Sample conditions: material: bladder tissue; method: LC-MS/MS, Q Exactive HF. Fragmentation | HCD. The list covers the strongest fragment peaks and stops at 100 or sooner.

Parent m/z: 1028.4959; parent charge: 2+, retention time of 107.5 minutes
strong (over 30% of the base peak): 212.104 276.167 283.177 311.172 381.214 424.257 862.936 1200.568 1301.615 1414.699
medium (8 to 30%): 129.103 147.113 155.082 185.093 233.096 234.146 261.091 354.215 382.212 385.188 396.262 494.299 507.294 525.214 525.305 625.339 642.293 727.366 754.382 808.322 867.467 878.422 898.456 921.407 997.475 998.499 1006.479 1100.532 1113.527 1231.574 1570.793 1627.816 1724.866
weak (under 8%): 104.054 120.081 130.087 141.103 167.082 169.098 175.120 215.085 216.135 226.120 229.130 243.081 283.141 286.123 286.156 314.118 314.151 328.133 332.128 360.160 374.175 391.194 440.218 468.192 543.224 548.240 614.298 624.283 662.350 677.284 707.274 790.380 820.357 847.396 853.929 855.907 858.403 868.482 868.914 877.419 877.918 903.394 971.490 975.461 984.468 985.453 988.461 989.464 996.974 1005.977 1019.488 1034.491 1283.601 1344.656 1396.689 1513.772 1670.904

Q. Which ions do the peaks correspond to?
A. y1 147.11, y2 234.15, y3 381.21, y4 494.30, y5 625.34, y6 754.38, y7 867.47, y8 998.50, y9 1113.53, y10 1200.57, y11 1301.62, y12 1414.70, y13 1513.77, y14 1570.79, y15 1627.82, y16 1724.87, y16^2 862.94, y17^2 898.46, b2 261.09, b3 332.13, b6 543.22, b7 642.29, y1-18 129.10, y1-17 130.09, y2-18 216.14, y11-18 1283.60, y12-18 1396.69, y16-18^2 853.93, b2-18 243.08, b3-18 314.12, b5-18 468.19, b6-18 525.21, b7-18 624.28, a2 233.10, a7 614.30, prec-18^2 1019.49, internal AP-28 141.10, internal PG 155.08, internal AP 169.10, internal PGG 212.10, internal APG 226.12, internal APGG 283.14, internal PGGV 311.17, internal DMI 360.16, internal MIE 374.18, internal PGGVI 424.26, internal PGGVIT 525.31, imm M 104.05, imm F 120.08

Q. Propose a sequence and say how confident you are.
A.
1. EMAPGGVITSDMIEMIFSK (99%)

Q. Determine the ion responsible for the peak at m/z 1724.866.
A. The annotation at m/z 1724.866 is y16, which stands for the last 16 residues (PGGVITSDMIEMIFSK), charge 1+.